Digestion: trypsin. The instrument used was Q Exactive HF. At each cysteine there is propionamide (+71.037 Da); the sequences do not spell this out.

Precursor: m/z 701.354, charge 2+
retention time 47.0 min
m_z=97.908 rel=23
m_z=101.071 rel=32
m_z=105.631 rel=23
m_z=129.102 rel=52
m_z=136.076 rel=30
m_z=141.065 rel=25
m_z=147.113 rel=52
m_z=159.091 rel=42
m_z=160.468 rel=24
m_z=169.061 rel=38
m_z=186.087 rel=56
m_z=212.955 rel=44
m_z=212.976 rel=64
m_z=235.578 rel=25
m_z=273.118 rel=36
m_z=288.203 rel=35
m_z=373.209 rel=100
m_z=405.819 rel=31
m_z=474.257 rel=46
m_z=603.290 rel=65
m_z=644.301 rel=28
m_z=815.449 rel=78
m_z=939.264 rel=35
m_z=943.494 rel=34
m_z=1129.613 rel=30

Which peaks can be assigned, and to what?
y1 at 147.113; y3 at 373.209; y4 at 474.257; y5 at 603.290; y7 at 815.449; y8 at 943.494; b2 at 186.087; b3 at 273.118; y1-H2O at 129.102; b2-NH3 at 169.061; Q immonium at 101.071; W immonium at 159.091

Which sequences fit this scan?
ANSWQLVETPEK, 99%

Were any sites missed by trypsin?
No site was missed.

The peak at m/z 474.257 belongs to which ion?
You are looking at y4 at m/z 474.257, which corresponds to the last 4 residues (TPEK), charge 1+.